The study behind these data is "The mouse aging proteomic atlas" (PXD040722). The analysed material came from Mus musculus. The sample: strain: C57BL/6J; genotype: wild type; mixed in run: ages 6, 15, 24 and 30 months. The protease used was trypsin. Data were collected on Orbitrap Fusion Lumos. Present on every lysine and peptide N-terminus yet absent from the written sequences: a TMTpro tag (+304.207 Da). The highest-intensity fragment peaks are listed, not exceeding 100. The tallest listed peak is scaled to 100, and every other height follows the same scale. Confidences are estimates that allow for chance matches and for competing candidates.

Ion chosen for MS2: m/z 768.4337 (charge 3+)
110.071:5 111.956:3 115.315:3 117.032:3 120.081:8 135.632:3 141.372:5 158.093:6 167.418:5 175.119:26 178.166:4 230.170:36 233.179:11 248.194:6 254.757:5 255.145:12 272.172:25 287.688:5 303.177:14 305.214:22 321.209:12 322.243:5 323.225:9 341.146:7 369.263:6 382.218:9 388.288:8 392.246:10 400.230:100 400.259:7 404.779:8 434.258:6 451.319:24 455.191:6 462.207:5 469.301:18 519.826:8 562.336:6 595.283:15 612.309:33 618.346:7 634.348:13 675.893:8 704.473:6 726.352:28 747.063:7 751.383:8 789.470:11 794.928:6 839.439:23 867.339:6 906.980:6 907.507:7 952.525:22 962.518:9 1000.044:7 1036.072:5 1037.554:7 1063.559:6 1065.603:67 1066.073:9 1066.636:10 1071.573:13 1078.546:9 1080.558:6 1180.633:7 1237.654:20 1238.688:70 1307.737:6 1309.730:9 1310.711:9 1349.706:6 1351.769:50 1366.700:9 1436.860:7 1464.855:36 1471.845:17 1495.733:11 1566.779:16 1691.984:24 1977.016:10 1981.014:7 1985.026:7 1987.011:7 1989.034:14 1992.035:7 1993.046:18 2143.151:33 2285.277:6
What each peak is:
175.12: y1
272.17: y2
400.23: y3
612.31: y5
726.35: y6
839.44: y7
952.53: y8
1065.60: y9
1180.63: y10
1237.65: y11
1366.70: y12
1495.73: y13
1566.78: y14
369.26: b1^2
404.78: b2^2
469.30: b3^2
1066.64: b4
562.34: b5^2
1238.69: b6
1351.77: b7
1464.86: b8
789.47: b9^2
1691.98: b10
158.09: y1-NH3
255.15: y2-NH3
382.22: y3-H2O
595.28: y5-NH3
1436.86: a8
341.15: int(PDQ)
455.19: int(NPDQ)
305.21: cleaved tag
Sequences that fit:
  KAEEGDLLINPDQPR, 99%
Modified residues: only the fixed ones | Chemical formula: C88[13C]14H169N23[15N]4O32 | Theoretical neutral mass: 2302.2778 Da | Precursor error: +0.6 ppm | Share of listed intensity explained: 58% | Cleavages seen: 13 of 14 | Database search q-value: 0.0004 | Protein match: Leucine-rich repeat serine/threonine-protein kinase 2 (Lrrk2, Q5S006) | Protein's organism: Mus musculus | Residues whose order the peaks leave open: P11-D12